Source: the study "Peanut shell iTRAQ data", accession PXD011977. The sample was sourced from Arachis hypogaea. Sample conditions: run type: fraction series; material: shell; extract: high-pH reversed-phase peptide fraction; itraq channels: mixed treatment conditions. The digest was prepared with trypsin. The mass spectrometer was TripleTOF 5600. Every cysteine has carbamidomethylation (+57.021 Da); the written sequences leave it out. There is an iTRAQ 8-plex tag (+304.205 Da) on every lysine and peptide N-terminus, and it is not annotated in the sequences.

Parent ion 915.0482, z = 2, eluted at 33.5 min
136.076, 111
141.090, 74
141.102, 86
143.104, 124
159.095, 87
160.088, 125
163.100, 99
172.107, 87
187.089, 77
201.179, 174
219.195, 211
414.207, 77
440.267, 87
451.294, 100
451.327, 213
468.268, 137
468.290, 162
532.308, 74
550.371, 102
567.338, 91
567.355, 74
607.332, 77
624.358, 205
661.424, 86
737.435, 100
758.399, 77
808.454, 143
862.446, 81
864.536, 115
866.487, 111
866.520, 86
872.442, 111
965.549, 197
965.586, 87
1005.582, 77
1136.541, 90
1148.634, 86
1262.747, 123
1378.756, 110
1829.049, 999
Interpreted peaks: 136.076 imm. Y, 414.207 int(VWQ), 468.268 b1, 550.371 y2, 567.338 b2, 624.358 b3, 661.424 y3-NH3, 737.435 b4, 864.536 y4, 866.487 b5, 965.549 b6, 1262.747 y8, 1378.756 b9
Ranked matches:
1) YVGIEVWQVK [99%]
Mods: only the fixed ones
Calculated mass: 1828.0708 Da
Matched intensity: 29%
Bonds covered: 8 of 9
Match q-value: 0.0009
Order not fixed by the main ion series: W7-Q8